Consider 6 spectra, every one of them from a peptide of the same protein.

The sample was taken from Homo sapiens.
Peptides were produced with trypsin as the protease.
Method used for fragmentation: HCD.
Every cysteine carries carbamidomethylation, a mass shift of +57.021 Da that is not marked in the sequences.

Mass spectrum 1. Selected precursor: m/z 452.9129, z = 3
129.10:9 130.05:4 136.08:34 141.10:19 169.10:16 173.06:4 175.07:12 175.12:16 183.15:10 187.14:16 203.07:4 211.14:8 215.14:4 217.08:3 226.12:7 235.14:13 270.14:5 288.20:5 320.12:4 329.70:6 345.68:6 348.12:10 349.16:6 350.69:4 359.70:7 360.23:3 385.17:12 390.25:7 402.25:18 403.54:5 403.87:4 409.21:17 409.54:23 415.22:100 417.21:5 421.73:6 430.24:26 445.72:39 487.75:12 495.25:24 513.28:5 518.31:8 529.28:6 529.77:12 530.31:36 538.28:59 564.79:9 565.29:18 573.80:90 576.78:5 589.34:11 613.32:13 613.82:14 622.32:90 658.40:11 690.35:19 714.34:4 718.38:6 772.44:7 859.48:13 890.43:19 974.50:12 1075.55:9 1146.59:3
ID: LPATDSNKQNLR (confidence 99%)
Ion assignments: 141.10 is internal-PA-CO; 169.10 is internal-PA; 175.07 is internal-DS-CO; 175.12 is y(1); 183.15 is a(2); 203.07 is internal-DS; 211.14 is b(2); 217.08 is internal-TD; 270.14 is internal-PAT; 288.20 is y(2); 329.70 is y(5)++; 385.17 is internal-PATD; 402.25 is y(3); 415.22 is y(11)+++; 421.73 is y(7)-NH3++; 430.24 is y(7)++; 487.75 is y(8)++; 513.28 is y(4)-NH3; 529.28 is y(9)-H2O++; 529.77 is y(9)-NH3++; 530.31 is y(4); 538.28 is y(9)++; 564.79 is y(10)-H2O++; 565.29 is y(10)-NH3++; 573.80 is y(10)++; 613.32 is y(11)-H2O++; 613.82 is y(11)-NH3++; 622.32 is y(11)++; 658.40 is y(5); 772.44 is y(6); 859.48 is y(7); 974.50 is y(8); 1075.55 is y(9); 1146.59 is y(10)

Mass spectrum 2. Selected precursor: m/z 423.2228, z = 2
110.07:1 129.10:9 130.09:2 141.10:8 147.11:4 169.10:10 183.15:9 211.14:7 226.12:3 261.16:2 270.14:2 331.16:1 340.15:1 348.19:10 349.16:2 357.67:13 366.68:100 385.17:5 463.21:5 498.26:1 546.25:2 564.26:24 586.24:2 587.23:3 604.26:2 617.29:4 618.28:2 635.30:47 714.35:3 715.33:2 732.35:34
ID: LPATDSNK (confidence 99%)
Ion assignments: 129.10 is y(1)-H2O; 130.09 is y(1)-NH3; 141.10 is internal-PA-CO; 147.11 is y(1); 169.10 is internal-PA; 183.15 is a(2); 211.14 is b(2); 261.16 is y(2); 270.14 is internal-PAT; 331.16 is y(3)-NH3; 348.19 is y(3); 357.67 is y(7)-H2O++; 366.68 is y(7)++; 385.17 is internal-PATD; 463.21 is y(4); 498.26 is b(5); 546.25 is y(5)-H2O; 564.26 is y(5); 617.29 is y(6)-H2O; 635.30 is y(6); 714.35 is y(7)-H2O; 715.33 is y(7)-NH3; 732.35 is y(7)

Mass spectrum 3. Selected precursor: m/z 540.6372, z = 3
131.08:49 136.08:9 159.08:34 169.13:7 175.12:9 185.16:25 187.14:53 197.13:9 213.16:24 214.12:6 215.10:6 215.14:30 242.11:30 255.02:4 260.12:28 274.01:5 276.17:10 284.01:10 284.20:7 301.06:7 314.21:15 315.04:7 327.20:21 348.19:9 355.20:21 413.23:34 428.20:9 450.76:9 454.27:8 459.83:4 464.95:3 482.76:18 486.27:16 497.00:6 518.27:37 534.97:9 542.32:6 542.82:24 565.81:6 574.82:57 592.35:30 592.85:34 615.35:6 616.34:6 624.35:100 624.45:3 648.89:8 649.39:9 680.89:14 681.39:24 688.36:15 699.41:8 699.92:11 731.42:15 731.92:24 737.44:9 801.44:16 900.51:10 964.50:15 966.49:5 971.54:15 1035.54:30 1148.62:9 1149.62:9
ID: SATIVIAYLM[Oxidation]KHTR (confidence 99%)
Ion assignments: 131.08 is a(2); 136.08 is imm(Y); 159.08 is b(2); 175.12 is y(1); 185.16 is internal-IV-CO; 187.14 is internal-TI-CO; 197.13 is internal-TI-H2O; 213.16 is internal-IV; 215.14 is internal-TI; 242.11 is b(3)-H2O; 260.12 is b(3); 276.17 is y(2); 284.20 is internal-VIA; 314.21 is internal-TIV; 348.19 is internal-IAY; 355.20 is b(4)-H2O; 413.23 is y(3); 450.76 is y(7)-CH4SO++; 454.27 is b(5)-H2O; 482.76 is y(7)++; 486.27 is y(8)-CH4SO++; 518.27 is y(8)++; 542.82 is y(9)-CH4SO++; 565.81 is y(9)-H2O++; 574.82 is y(9)++; 592.35 is y(10)-CH4SO++; 592.85 is y(10)-CH4SO++ isotope; 615.35 is y(10)-H2O++; 624.35 is y(10)++; 648.89 is y(11)-CH4SO++; 649.39 is y(11)-CH4SO++ isotope; 680.89 is y(11)++; 688.36 is y(5); 699.41 is y(12)-CH4SO++; 699.92 is y(12)-CH4SO++ isotope; 731.42 is y(12)++; 731.92 is y(12)++ isotope; 737.44 is y(6)-CH4SO; 801.44 is y(6); 900.51 is y(7)-CH4SO; 964.50 is y(7); 971.54 is y(8)-CH4SO; 1035.54 is y(8); 1148.62 is y(9); 1149.62 is y(9) isotope

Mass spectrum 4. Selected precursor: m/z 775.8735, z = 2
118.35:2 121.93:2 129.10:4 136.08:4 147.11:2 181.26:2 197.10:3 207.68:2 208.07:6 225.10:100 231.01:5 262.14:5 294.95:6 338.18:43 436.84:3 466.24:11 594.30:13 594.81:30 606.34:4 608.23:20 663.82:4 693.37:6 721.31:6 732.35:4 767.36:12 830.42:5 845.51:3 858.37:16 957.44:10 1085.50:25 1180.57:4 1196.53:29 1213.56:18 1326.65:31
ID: SHIQGAVHIN[Deamidated]CADK (confidence 99%)
Ion assignments: 129.10 is y(1)-H2O; 147.11 is y(1); 197.10 is a(2); 225.10 is b(2); 262.14 is y(2); 338.18 is b(3); 466.24 is b(4); 594.30 is b(6); 608.23 is y(5); 663.82 is y(12)++; 693.37 is b(7); 721.31 is y(6); 732.35 is y(13)++; 767.36 is precursor-NH3++; 830.42 is b(8); 858.37 is y(7); 957.44 is y(8); 1085.50 is y(10); 1196.53 is y(11)-NH3; 1213.56 is y(11); 1326.65 is y(12)

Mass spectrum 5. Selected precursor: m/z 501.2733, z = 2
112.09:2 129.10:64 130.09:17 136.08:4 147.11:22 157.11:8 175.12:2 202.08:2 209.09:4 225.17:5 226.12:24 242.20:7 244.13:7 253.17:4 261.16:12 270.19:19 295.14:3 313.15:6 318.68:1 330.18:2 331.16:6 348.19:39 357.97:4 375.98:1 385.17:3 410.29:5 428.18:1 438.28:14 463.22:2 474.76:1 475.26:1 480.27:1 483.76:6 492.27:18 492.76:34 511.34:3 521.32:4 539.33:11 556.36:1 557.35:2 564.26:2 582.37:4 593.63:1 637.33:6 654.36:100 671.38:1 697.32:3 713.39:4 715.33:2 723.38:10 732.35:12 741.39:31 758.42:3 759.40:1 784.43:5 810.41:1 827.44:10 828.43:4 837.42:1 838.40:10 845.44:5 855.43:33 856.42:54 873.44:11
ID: RLPATDSNK (confidence 99%)
Ion assignments: 112.09 is imm(R-NH3); 129.10 is y(1)-H2O; 130.09 is y(1)-NH3; 147.11 is y(1); 202.08 is internal-SN; 242.20 is a(2); 244.13 is y(2)-NH3; 253.17 is b(2)-NH3; 261.16 is y(2); 270.19 is b(2); 318.68 is b(6)-H2O++; 330.18 is y(3)-H2O; 331.16 is y(3)-NH3; 348.19 is y(3); 385.17 is internal-PATD; 410.29 is a(4); 438.28 is b(4); 463.22 is y(4); 492.27 is precursor-H2O++; 492.76 is precursor-NH3++; 511.34 is a(5); 521.32 is b(5)-H2O; 539.33 is b(5); 564.26 is y(5); 637.33 is b(6)-NH3; 654.36 is b(6); 713.39 is a(7); 715.33 is y(7)-NH3; 723.38 is b(7)-H2O; 732.35 is y(7); 741.39 is b(7); 827.44 is a(8); 837.42 is b(8)-H2O; 838.40 is b(8)-NH3; 845.44 is y(8); 855.43 is b(8)

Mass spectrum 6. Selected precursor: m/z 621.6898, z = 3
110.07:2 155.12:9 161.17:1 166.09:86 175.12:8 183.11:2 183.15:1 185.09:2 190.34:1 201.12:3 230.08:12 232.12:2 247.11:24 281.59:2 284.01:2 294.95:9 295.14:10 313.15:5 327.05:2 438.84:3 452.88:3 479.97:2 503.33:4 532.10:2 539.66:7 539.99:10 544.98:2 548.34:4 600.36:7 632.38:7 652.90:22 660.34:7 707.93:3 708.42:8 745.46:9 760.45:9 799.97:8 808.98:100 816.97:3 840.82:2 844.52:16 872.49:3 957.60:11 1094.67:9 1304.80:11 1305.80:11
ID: VM[Oxidation]PSQPLHIVLESLKR (confidence 99%)
Ion assignments: 110.07 is imm(H); 175.12 is y(1); 183.11 is b(2)-CH4SO; 185.09 is internal-PS; 201.12 is internal-SL; 247.11 is b(2); 295.14 is internal-PSQ-H2O; 313.15 is internal-PSQ; 503.33 is y(4); 539.66 is y(14)+++; 539.99 is y(14)+++ isotope; 632.38 is y(5); 652.90 is y(11)++; 660.34 is internal-PSQPLH; 707.93 is y(12)-H2O++; 708.42 is y(12)-NH3++; 745.46 is y(6); 760.45 is y(13)++; 799.97 is y(14)-H2O++; 808.98 is y(14)++; 844.52 is y(7); 957.60 is y(8); 1094.67 is y(9); 1304.80 is y(11); 1305.80 is y(11) isotope

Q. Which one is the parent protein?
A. Dual specificity protein phosphatase 10 (DUSP10, Q9Y6W6).

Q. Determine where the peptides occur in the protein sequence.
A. SHIQGAVHINCADK (186-199), VMPSQPLHIVLESLKR (246-261), RLPATDSNK (372-380), LPATDSNK (373-380), LPATDSNKQNLR (373-384), SATIVIAYLMKHTR (415-428).

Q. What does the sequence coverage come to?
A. They account for 57 of the protein's 482 residues (12%).